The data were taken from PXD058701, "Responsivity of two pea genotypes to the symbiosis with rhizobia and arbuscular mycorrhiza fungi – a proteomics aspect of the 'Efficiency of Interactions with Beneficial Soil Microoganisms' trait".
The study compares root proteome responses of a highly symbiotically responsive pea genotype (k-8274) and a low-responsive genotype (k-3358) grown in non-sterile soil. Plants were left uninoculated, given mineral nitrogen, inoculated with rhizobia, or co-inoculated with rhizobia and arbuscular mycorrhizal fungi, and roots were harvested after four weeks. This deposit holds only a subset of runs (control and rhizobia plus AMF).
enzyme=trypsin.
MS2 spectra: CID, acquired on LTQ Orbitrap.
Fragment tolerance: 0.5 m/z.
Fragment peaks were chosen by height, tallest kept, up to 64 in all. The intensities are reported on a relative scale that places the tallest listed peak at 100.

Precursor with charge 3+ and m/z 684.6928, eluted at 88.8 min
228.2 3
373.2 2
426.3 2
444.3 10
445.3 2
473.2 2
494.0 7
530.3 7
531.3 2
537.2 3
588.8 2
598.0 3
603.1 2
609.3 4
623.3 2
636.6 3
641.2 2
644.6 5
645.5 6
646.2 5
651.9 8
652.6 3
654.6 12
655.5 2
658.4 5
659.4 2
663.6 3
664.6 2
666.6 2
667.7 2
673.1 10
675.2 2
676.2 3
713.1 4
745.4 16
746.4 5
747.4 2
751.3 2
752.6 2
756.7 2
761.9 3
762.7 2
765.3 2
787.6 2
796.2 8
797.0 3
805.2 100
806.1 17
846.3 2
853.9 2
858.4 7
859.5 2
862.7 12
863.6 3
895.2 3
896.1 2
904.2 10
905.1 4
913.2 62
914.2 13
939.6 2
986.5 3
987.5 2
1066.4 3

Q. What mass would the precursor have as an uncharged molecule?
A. 2051.057 Da, found by subtracting 1.00728 from the m/z and multiplying the difference by 3.

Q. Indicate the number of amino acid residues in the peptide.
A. Peptide length = 18 residues.

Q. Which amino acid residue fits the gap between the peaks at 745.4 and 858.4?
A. The separation is 113.0, consistent with leucine or isoleucine (L/I) at residue mass 113.1.

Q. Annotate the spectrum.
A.
530.3  y5
658.4  y6 +Q
745.4  y7 +S
373.2  y7^2
858.4  y8 +I
986.5  y9 +K
494.0  y9^2
644.6  y11^2 +WD
713.1  y12^2 +H
805.2  y14^2 +PS
862.7  y15^2 +D
913.2  y16^2 +T
651.9  y17^3 +K
228.2  b2 +VK
444.3  b4 +TD
1066.4  b9
598.0  b10^2 +K
654.6  b11^2 +I
761.9  b13^2 +SQ
904.2  y16-H2O^2
445.3  b4 M+1
531.3  y5 M+1
659.4  y6 M+1
746.4  y7 M+1
859.5  y8 M+1
987.5  y9 M+1

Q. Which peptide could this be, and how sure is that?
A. VKTDPSHWDKISQGGLQR (0.99)

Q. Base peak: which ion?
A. For m/z 805.2, the assignment is y14^2: the last 14 residues (PSHWDKISQGGLQR), charge 2+.